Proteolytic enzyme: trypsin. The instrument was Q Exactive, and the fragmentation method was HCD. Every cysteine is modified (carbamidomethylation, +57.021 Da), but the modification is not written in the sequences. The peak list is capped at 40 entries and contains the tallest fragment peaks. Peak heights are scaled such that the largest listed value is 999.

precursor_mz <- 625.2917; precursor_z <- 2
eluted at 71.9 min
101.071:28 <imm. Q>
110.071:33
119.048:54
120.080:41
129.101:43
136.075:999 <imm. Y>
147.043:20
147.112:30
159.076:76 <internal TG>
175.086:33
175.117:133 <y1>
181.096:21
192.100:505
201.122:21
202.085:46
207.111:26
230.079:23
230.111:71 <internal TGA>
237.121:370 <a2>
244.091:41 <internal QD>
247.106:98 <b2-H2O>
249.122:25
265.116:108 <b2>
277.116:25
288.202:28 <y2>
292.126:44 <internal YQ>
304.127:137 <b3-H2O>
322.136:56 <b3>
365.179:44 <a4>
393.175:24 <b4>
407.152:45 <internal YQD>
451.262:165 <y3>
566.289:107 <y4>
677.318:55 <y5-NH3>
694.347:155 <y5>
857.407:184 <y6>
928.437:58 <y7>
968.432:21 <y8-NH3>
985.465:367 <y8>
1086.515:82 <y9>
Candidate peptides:
  YTGAYQDYLR: 0.99
Formula: C57H80N14O18; Theoretical neutral mass: 1248.5775 Da; Precursor error: -6.9 ppm; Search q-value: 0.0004; Observed mass: 1248.569 Da; Order taken from the database: none